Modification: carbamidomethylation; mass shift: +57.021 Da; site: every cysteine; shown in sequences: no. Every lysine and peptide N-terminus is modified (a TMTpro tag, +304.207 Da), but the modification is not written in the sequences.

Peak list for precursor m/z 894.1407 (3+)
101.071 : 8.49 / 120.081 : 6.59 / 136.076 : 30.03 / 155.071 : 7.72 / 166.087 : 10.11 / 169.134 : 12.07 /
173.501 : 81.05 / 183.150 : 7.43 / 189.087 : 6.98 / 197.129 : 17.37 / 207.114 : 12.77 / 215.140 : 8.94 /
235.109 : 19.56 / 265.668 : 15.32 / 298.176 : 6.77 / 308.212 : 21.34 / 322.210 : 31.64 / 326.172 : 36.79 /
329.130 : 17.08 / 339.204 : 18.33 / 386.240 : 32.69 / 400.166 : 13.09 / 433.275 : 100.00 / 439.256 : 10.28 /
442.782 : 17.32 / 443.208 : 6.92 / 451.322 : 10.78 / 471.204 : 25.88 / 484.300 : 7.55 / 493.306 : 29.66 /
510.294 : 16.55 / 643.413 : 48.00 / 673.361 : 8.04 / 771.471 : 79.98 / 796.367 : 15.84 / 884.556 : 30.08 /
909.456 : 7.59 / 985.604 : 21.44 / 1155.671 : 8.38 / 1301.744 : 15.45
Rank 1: QPLQITSTQPACAAPVELAYAF
Confidence in the match: 90%
PTMs: only the fixed ones
Calculated mass: 2679.3903 Da
Mass error: +3.7 ppm
Matched intensity: 66%
Bond coverage: 7 of 21
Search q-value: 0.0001
Protein match: NHL repeat-containing protein 2 (Nhlrc2, Q8BZW8)
Species: Mus musculus
Measured neutral mass: 2679.400 Da
Peak assignments:
101.071,Q immonium
120.081,F immonium
136.076,Y immonium
166.087,y1
169.134,int(PV-CO)
189.087,int(TS)
197.129,int(PV)
207.114,int(AY-CO)
215.140,int(IT)
235.109,int(AY)
326.172,int(PVE)
329.130,int(PAC)
339.204,int(PLQ)
400.166,int(PACA)
433.275,b1
439.256,int(PVEL)
471.204,int(PACAA)
510.294,int(PVELA)
643.413,b3
673.361,int(PVELAY)
771.471,b4
884.556,b5
985.604,b6
1155.671,b8-H2O
1301.744,b9

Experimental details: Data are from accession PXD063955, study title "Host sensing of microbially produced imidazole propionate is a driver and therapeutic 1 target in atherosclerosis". The sample analysed here came from Mus musculus. Proteolysis: trypsin. The instrument was Orbitrap Fusion, and the fragmentation method was HCD.